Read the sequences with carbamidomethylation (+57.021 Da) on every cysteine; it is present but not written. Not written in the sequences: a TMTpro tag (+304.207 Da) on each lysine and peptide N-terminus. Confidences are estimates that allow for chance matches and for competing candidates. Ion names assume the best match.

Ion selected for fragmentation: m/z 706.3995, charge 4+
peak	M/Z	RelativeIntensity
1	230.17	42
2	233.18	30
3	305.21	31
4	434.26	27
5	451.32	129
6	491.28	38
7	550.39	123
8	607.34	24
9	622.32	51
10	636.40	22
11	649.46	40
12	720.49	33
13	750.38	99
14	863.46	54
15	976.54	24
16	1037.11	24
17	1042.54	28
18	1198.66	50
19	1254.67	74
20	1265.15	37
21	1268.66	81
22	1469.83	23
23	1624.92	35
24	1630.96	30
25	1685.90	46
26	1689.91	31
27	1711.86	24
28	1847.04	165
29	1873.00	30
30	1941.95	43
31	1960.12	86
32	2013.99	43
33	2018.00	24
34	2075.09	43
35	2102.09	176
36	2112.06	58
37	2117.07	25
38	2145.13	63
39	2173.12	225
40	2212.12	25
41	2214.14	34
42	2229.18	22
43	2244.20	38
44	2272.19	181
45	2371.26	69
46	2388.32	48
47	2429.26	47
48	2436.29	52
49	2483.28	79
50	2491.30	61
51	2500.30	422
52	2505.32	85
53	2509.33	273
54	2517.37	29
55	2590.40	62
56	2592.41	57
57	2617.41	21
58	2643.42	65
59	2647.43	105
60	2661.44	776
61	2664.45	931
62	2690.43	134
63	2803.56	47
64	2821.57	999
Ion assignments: 451.32 = y(1); 550.39 = y(2); 649.46 = y(3); 720.49 = y(4); 1198.66 = y(8); 1630.96 = y(9); 1847.04 = y(11); 1960.12 = y(12); 1037.11 = y(13)++; 434.26 = b(1); 491.28 = b(2); 622.32 = b(3); 750.38 = b(4); 863.46 = b(5); 976.54 = b(6); 1624.92 = b(9); 1873.00 = b(11); 305.21 = whole tag
Putative peptide: EGMQLISEKPETEAVVK, carrying a sodium ion in place of a proton (+21.982 Da) at an undetermined site [very likely]
Source protein: Spectrin beta chain (Sptbn1, A6JQC5) | Species: Rattus norvegicus

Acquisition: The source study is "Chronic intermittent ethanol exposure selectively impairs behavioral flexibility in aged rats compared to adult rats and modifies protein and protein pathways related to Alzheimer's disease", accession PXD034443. The sample originates from Rattus norvegicus. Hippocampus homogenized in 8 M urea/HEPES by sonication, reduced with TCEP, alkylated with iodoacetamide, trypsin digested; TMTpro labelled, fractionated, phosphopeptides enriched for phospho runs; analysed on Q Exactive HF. The sample: material: hippocampus; time: aged (70 weeks old at start); tmt mix: ethanol gavage and water gavage rats; fraction: 1. Enzyme: trypsin. For these measurements the instrument was Q Exactive HF.